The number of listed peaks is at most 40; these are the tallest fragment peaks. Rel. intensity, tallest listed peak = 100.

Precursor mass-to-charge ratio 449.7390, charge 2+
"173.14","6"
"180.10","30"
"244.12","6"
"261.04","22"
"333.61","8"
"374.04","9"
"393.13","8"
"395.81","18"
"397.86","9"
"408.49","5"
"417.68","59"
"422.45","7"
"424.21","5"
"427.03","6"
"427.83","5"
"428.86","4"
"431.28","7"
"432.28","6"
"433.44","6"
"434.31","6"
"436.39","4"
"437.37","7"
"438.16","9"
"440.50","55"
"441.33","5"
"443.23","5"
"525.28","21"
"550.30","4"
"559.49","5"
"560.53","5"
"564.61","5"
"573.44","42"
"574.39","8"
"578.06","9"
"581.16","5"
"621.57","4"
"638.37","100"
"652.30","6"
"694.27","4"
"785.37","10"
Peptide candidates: {"LM[Oxidation]LTNYK": 0.95}
Monoisotopic mass: 897.4630 Da
Precursor error: +0.5 ppm
Explained intensity: 41%
Protein match: Uncharacterized protein (NWMN_0677, A0A0H3K7H0)
Location: 75-81
Measured neutral mass: 897.463 Da
Order taken from the database: N5-K7
Annotation: 261.04: b(2); 374.04: b(3); 424.21: y(3); 440.50: parent-H2O²⁺; 525.28: y(4); 638.37: y(5); 785.37: y(6)

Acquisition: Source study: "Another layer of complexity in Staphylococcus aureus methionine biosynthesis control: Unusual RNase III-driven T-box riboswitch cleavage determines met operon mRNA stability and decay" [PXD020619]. Sampled organism(s): Staphylococcus aureus subsp. aureus str. Newman. Protein digestion was performed with trypsin. Fragmentation | CID. Fragments were measured at unit resolution, so match them within 0.5 m/z.